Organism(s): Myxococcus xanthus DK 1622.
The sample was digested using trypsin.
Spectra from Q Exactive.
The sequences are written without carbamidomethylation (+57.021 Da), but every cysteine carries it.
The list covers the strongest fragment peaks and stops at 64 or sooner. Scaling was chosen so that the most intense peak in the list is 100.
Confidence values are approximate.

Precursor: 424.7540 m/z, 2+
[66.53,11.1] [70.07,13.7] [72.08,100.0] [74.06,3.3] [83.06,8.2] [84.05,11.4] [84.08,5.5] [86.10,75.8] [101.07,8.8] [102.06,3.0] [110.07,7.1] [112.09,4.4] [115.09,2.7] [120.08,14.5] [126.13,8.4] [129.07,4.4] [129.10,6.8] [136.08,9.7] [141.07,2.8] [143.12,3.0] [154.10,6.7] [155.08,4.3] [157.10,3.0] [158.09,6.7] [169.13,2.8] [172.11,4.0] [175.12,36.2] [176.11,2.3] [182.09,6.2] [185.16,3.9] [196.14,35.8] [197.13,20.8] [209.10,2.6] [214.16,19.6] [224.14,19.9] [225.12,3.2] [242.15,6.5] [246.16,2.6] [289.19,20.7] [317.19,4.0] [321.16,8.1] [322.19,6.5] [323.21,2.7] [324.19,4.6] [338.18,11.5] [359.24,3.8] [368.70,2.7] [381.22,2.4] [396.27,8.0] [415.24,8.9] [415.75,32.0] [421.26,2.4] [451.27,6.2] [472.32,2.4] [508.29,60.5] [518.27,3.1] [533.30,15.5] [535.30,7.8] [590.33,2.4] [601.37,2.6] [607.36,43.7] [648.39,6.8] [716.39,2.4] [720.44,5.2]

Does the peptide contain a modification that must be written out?
None.

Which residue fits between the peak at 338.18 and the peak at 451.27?
For a gap of 113.09, the match is leucine or isoleucine (L/I), with residue mass 113.08.

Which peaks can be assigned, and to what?
175.12 [y(1)], 338.18 [y(2)], 451.27 [y(3)], 508.29 [y(4)], 607.36 [y(5)], 720.44 [y(6)], 242.15 [b(2)], 158.09 [y(1)-NH3], 321.16 [y(2)-NH3], 590.33 [y(5)-NH3], 224.14 [b(2)-H2O], 225.12 [b(2)-NH3], 323.21 [b(3)-H2O], 324.19 [b(3)-NH3], 381.22 [b(4)-NH3], 101.07 [a(1)], 214.16 [a(2)], 415.75 [precursor-H2O++], 129.10 [internal VG-CO], 157.10 [internal VG], 72.08 [imm V], 84.05 [imm Q-NH3], 86.10 [imm L/I], 112.09 [imm R-NH3], 136.08 [imm Y]

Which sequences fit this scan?
QLVGLYR, probability 0.99

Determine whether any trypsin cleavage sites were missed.
None were missed.

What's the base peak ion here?
The ion imm V gives the peak at m/z 72.08; it corresponds to the immonium ion of valine.

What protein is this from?
Glucosylglycerol-phosphate synthase (otsAB, Q1DD22), residues 354 to 360.